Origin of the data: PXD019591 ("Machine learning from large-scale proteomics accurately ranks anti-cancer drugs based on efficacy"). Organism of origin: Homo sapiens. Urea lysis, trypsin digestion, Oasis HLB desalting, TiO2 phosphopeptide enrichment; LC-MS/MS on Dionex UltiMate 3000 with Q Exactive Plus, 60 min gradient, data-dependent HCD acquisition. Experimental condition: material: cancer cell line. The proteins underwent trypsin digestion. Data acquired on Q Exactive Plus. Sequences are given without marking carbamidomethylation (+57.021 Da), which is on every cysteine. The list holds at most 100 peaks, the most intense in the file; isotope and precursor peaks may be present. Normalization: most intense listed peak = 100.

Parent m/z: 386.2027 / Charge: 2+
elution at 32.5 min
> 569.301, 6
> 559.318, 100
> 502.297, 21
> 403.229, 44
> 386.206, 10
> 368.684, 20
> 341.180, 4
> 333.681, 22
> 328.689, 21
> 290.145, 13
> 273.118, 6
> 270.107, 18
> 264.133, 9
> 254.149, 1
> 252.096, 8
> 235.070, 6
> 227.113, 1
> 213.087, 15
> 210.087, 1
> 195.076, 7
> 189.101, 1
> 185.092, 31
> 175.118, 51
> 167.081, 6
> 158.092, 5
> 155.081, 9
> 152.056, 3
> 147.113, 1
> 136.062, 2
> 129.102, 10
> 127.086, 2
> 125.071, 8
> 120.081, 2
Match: DPGVLDR, probability 0.99
Cleavages seen: 6 of 6; Species: Homo sapiens; Precursor neutral mass: 770.391 Da; Order not fixed by the main ion series: none
Ions assigned: 127.086 PG-CO internal, 155.081 PG internal, 158.092 y1-NH3, 175.118 y1, 185.092 a2, 195.076 b2-H2O, 213.087 b2, 252.096 b3-H2O, 254.149 PGV internal, 270.107 b3, 273.118 y2-NH3, 290.145 y2, 328.689 y6^2, 403.229 y3, 502.297 y4, 559.318 y5